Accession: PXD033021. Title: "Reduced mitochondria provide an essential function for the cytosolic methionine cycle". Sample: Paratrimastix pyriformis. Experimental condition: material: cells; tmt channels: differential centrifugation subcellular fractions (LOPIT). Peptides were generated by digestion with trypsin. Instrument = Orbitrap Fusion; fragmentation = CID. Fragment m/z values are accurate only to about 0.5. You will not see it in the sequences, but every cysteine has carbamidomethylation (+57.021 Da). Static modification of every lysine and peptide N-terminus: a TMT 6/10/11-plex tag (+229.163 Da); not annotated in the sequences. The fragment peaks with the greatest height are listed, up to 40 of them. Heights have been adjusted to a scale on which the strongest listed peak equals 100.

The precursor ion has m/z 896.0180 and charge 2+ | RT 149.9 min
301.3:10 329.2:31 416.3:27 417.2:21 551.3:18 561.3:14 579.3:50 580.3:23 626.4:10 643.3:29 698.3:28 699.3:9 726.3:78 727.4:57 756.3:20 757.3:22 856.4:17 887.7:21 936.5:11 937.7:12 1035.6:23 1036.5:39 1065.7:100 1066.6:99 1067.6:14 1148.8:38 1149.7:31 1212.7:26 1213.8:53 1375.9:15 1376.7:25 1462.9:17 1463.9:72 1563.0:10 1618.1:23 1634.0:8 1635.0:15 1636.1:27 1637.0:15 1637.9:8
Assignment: VSYFPLVLPEIER, almost certain
Precursor mass error: +1.9 ppm
Bonds covered: 7 of 12
Source protein: Autophagy protein 5 (PAPYR_3143, A0ABQ8UMW9)
Taxon: Paratrimastix pyriformis
Order taken from the database: P5-L6, P9-R13
Peak assignments:
1065.7  y9
726.3  b4
579.3  b3
1148.8  b8
1149.7  b8 iso1
329.2  b1
643.3  y5
698.3  a4
416.3  b2
1212.7  y10
1035.6  b7
580.3  b3 iso1
756.3  y6
551.3  a3
1462.9  y12
1375.9  y11
561.3  b3-H2O
936.5  b6
301.3  a1